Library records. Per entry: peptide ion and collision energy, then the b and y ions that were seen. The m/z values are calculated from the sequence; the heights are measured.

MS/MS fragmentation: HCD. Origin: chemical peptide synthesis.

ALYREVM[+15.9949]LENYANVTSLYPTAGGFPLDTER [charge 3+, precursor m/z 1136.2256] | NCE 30
1) 1260.622[100] y12+
2) 841.914[34] b14++
3) 1423.685[26] y13+
4) 730.373[23] y6+
5) 991.484[20] y9+
6) 699.840[16] b11++
7) 405.209[14] y3+
8) 992.496[13] b17++
9) 992.523[13] b8+
10) 630.815[12] y12++
11) 1062.521[12] y10+
12) 792.380[9] b13++
13) 1121.566[9] b9+
14) 712.346[9] y13++
15) 1235.609[9] b10+
16) 1163.569[9] y11+
17) 735.358[9] b12++
18) 1469.709[8] b12+
19) 732.404[8] b6+
20) 892.438[8] b15++
21) 618.308[7] b10++
22) 1398.672[7] b11+
23) 1122.554[7] b19++
24) 934.463[6] y8+
25) 175.119[6] y1+
26) 879.439[6] b7+
27) 1583.752[6] b13+

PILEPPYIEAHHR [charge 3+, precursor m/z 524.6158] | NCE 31
1) 560.288[100] y9++
2) 511.762[12] y8++
3) 211.144[11] b2+
4) 649.316[10] y5+
5) 1022.517[8] y8+
6) 762.401[6] y6+
7) 520.274[6] y4+
8) 810.440[6] b7+
9) 1119.569[5] y9+
10) 550.324[5] b5+
11) 175.119[4] y1+
12) 453.271[4] b4+
13) 925.464[4] y7+
14) 449.237[3] y3+
15) 681.352[3] y11++
16) 312.178[3] y2+
17) 324.228[3] b3+
18) 737.894[2] y12++
19) 463.236[2] y7++
20) 624.810[2] y10++
21) 260.641[2] y4++
22) 381.704[1] y6++
23) 325.162[1] y5++
24) 225.122[1] y3++
25) 923.524[1] b8+
26) 647.376[1] b6+

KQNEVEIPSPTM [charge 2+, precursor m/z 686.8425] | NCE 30
1) 348.159[100] y3+
2) 841.441[66] b7+
3) 532.244[51] y5+
4) 1025.526[35] b9+
5) 728.357[24] b6+
6) 251.106[14] y2+
7) 435.191[12] y4+
8) 599.315[10] b5+
9) 645.328[8] y6+
10) 150.058[5] y1+
11) 500.246[4] b4+
12) 938.494[4] b8+
13) 257.161[2] b2+
14) 612.317[2] b11++
15) 364.682[2] b6++
16) 1223.627[1] b11+
17) 371.204[1] b3+

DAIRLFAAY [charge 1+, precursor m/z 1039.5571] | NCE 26
1) 924.530[100] y8+
2) 858.483[24] b8+
3) 456.257[13] b4+
4) 787.446[10] b7+
5) 569.341[5] b5+
6) 716.409[5] b6+
7) 740.409[3] y6+
8) 853.493[2] y7+
9) 300.155[2] b3+

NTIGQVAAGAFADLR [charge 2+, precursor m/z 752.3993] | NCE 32
1) 891.468[100] y9+
2) 288.203[84] y2+
3) 1175.617[72] y12+
4) 216.098[51] b2+
5) 820.431[47] y8+
6) 749.394[46] y7+
7) 990.537[44] y10+
8) 329.182[19] b3+
9) 1118.595[13] y11+
10) 386.203[12] b4+
11) 621.336[11] y5+
12) 175.119[9] y1+
13) 403.230[9] y3+
14) 1288.701[9] y13+
15) 692.373[9] y6+
16) 514.262[7] b5+
17) 613.330[6] b6+
18) 474.267[6] y4+
19) 1101.569[3] b12+
20) 684.367[2] b7+
21) 755.405[1] b8+
22) 588.312[1] y12++
23) 883.463[1] b10+
24) 812.426[1] b9+
25) 644.854[1] y13++
26) 446.238[1] y9++
27) 559.801[1] y11++

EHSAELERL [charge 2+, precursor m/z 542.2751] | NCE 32
1) 817.441[100] y7+
2) 267.109[46] b2+
3) 730.409[28] y6+
4) 477.754[20] y8++
5) 659.372[16] y5+
6) 530.330[14] y4+
7) 476.728[10] b8++
8) 417.246[6] y3+
9) 354.141[5] b3+
10) 288.203[5] y2+
11) 554.221[1] b5+
12) 425.178[1] b4+
13) 667.305[1] b6+
14) 954.500[1] y8+
15) 796.347[1] b7+
16) 132.102[1] y1+

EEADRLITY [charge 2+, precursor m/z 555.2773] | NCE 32
1) 182.081[100] y1+
2) 283.129[99] y2+
3) 851.462[55] y7+
4) 827.426[40] b7+
5) 714.342[24] b6+
6) 601.258[15] b5+
7) 780.425[14] y6+
8) 259.092[13] b2+
9) 928.473[12] b8+
10) 665.398[7] y5+
11) 980.505[6] y8+
12) 357.674[2] b6++
13) 464.740[1] b8++
14) 396.213[1] y3+
15) 330.130[1] b3+

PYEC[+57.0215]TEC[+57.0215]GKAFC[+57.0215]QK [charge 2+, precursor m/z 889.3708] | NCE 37
1) 261.123[100] b2+
2) 390.166[62] b3+
3) 653.308[56] y5+
4) 435.202[53] y3+
5) 998.455[44] y8+
6) 582.270[35] y4+
7) 838.424[30] y7+
8) 1228.545[27] y10+
9) 1127.497[27] y9+
10) 550.197[25] b4+
11) 275.171[18] y2+
12) 1388.576[17] y11+
13) 147.113[15] y1+
14) 780.287[8] b6+
15) 694.791[7] y11++
16) 781.403[6] y6+
17) 1517.618[5] y12+

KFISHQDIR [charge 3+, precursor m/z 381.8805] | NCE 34
1) 175.119[100] y1+
2) 288.203[90] y2+
3) 378.193[59] y6++
4) 755.379[55] y6+
5) 531.289[53] y4+
6) 334.677[48] y5++
7) 403.230[33] y3+
8) 508.270[22] y8++
9) 434.735[22] y7++
10) 668.347[15] y5+
11) 307.176[6] b5++
12) 476.287[5] b4+
13) 868.464[3] y7+
14) 276.171[2] b2+
15) 485.261[2] b8++
16) 389.255[2] b3+
17) 613.346[2] b5+

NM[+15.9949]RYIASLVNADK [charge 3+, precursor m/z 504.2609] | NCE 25
1) 546.288[100] y5+
2) 746.404[94] y7+
3) 817.441[74] y8+
4) 447.220[53] y4+
5) 659.372[39] y6+
6) 694.334[32] b5+
7) 581.250[27] b4+
8) 765.371[26] b6+
9) 347.671[22] b5++
10) 547.298[21] y10++
11) 852.403[20] b7+
12) 291.129[18] b4++
13) 625.349[14] y11++
14) 383.189[14] b6++
15) 965.487[12] b8+
16) 426.705[12] b7++
17) 333.177[10] y3+
18) 373.706[9] y7++
19) 483.247[9] b8++
20) 589.803[8] b10++
21) 418.187[8] b3+
22) 147.113[8] y1+
23) 698.866[8] y12++
24) 262.140[4] y2+
25) 273.648[4] y5++
26) 409.224[3] y8++
27) 330.190[2] y6++
28) 262.086[2] b2+

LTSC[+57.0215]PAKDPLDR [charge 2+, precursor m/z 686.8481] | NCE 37
1) 500.283[100] y4+
2) 911.495[44] y8+
3) 175.119[25] y1+
4) 456.251[12] y8++
5) 215.139[12] b2+
6) 615.310[10] y5+
7) 814.442[8] y7+
8) 1158.557[7] y10+
9) 743.405[7] y6+
10) 536.266[5] y9++
11) 630.292[4] b6+
12) 630.306[4] y11++
13) 1071.525[4] y9+
14) 873.413[3] b8+
15) 579.782[3] y10++
16) 290.146[2] y2+
17) 407.725[2] y7++
18) 1259.605[1] y11+
19) 372.206[1] y6++
20) 462.202[1] b4+
21) 302.171[1] b3+